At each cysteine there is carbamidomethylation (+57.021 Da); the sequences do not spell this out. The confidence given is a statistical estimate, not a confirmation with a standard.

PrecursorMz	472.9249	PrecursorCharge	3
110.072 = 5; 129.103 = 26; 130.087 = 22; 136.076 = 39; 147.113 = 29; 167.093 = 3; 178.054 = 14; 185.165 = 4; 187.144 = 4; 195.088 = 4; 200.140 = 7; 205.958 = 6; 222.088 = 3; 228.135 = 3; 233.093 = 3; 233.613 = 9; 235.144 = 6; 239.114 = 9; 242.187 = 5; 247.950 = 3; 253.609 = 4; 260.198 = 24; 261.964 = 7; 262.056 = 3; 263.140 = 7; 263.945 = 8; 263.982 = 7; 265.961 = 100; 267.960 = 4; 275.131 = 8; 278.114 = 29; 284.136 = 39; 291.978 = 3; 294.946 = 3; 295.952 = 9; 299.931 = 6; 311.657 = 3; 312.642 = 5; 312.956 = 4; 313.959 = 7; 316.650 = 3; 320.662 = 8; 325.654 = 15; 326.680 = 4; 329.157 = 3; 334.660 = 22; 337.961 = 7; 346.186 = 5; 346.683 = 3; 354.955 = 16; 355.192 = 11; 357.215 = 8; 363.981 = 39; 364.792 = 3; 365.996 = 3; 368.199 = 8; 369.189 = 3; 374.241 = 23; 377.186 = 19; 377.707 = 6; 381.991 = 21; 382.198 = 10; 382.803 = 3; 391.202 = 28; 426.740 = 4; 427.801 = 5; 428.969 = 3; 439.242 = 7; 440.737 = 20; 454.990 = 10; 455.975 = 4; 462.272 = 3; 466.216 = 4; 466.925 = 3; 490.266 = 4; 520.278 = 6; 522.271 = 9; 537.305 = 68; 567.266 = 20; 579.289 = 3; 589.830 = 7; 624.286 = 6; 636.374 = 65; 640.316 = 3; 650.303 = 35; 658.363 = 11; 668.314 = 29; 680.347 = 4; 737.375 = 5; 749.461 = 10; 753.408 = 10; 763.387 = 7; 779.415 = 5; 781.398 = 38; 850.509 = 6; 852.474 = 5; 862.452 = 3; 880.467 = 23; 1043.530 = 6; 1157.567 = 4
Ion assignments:
110.072  immonium H
129.103  y1-H2O
130.087  y1-NH3
136.076  immonium Y
147.113  y1
200.140  int(NL-CO)
228.135  int(NL)
235.144  int(VY-CO)
239.114  b2
242.187  y2-H2O
260.198  y2
263.140  int(VY)
275.131  b5-H2O 2+
278.114  int(YN)
284.136  b5 2+
325.654  b6-H2O 2+
329.157  int(RGD)
334.660  b6 2+
357.215  y3-NH3
374.241  y3
377.186  int(VYN)
382.198  b7-H2O 2+
391.202  b7 2+
439.242  y11 3+
440.737  b8 2+
466.216  int(HRGD)
466.925  parent-H2O 3+
490.266  int(LVYN)
520.278  y4-NH3
522.271  b9 2+
537.305  y4
567.266  b5
579.289  b10 2+
589.830  y10 2+
636.374  y5
640.316  a6
650.303  b6-H2O
658.363  y11 2+
668.314  b6
749.461  y6
753.408  a7
763.387  b7-H2O
781.398  b7
850.509  y7
852.474  a8
862.452  b8-H2O
880.467  b8
1043.530  b9
1157.567  b10
Rank 1: THRGDTLVYNLK, probability 99%
Modified residues: none; Calculated mass: 1415.7521 Da; Precursor mass error: +0.5 ppm; Bonds covered: 9 of 11; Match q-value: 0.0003; Residues the ladder does not order: R3-D5

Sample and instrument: The study covers Leishmania tarentolae and Trypanosoma cruzi strain CL Brener. The peptides come from proteins digested with trypsin. Acquisition was done on Q Exactive.